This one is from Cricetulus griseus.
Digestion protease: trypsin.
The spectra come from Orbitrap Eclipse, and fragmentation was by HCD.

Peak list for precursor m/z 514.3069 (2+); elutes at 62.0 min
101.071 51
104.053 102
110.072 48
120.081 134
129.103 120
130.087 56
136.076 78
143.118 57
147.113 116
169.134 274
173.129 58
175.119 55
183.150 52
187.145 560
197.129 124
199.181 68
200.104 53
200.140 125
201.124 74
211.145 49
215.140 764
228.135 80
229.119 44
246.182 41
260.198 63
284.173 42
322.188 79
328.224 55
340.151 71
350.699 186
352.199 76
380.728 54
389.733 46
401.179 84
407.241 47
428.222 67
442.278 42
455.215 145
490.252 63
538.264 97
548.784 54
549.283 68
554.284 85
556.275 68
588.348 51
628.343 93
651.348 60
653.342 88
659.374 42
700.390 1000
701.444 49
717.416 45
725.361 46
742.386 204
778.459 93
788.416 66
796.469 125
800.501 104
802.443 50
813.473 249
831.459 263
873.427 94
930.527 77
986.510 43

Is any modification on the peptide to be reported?
Negative.

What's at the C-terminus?
K (lysine).

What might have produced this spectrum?
TLIPIDEVK
Probability correct: 0.99

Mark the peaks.
- y6+, 700.390
- b2+, 215.140
- a2+, 187.145
- y7+, 813.473
- y6++, 350.699
- int PIDE, 455.215
- b2-H2O+, 197.129
- y1-H2O+, 129.103
- y1+, 147.113
- int PIDEV, 554.284
- int ID-CO, 201.124
- y4+, 490.252
- y1-NH3+, 130.087
- b3+, 328.224
- int IP-CO, 183.150
- int IP, 211.145
- y7++, 407.241
- int ID, 229.119
- y2+, 246.182
Further peaks fit a co-eluting peptide: QDLAQLMNLSGSHK (3+, m/z 514.60): y2+ 284.173, b5+ 556.275, y6+ 628.343, y7+ 742.386, y8+ 873.427, y9+ 986.510